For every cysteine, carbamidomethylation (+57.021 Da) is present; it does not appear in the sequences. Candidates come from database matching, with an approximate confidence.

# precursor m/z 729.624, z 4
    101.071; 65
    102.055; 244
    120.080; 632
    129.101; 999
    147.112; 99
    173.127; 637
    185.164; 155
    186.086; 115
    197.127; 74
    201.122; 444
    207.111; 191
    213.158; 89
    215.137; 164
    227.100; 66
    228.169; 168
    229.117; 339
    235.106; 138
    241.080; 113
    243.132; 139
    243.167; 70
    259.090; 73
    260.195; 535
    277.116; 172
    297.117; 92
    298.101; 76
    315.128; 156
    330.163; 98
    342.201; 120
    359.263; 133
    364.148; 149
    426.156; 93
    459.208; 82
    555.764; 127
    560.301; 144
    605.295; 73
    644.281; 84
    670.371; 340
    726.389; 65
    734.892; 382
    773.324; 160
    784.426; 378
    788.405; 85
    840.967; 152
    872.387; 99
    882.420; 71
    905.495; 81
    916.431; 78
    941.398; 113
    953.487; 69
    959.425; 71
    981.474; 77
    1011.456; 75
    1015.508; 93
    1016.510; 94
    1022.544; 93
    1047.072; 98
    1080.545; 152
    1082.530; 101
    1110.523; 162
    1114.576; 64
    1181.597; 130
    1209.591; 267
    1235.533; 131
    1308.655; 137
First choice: SLEEGQEVSFEIVEGNRGPQASNVVKL (very high, 99%)
Formula: C125H203N35O45
Theoretical neutral mass: 2914.4672 Da
Matched intensity: 66%
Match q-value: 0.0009
Source protein: Cold shock protein CspD (cspD, P51777)
Organism: Bacillus subtilis
Observed mass: 2914.467 Da
Stretches of unproven order: S1-L2, G5-Q6, G15-V24, K26-L27
What each peak is: {"260.195": "y2", "359.263": "y3", "670.371": "y13^2", "734.892": "y14^2", "784.426": "y15^2", "840.967": "y16^2", "905.495": "y17^2", "1022.544": "y19^2", "201.122": "b2", "330.163": "b3", "459.208": "b4", "644.281": "b6", "773.324": "b7", "872.387": "b8", "959.425": "b9", "1235.533": "b11", "243.167": "y2-NH3", "173.127": "a2", "185.164": "IV-CO internal", "186.086": "GQ internal", "207.111": "SF-CO internal", "213.158": "IV internal", "215.137": "LE-CO internal", "228.169": "VK internal", "229.117": "EV internal", "235.106": "SF internal", "241.080": "EE-H2O internal", "243.132": "LE internal", "259.090": "EE internal", "277.116": "FE internal", "297.117": "EGQ-H2O internal", "315.128": "EGQ internal", "342.201": "EIV internal", "364.148": "SFE internal", "101.071": "Q immonium", "102.055": "E immonium", "120.080": "F immonium"}

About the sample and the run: Taxonomy: Bacillus subtilis subsp. subtilis str. 168. Protein cleavage by trypsin. Peptide fragmentation: HCD.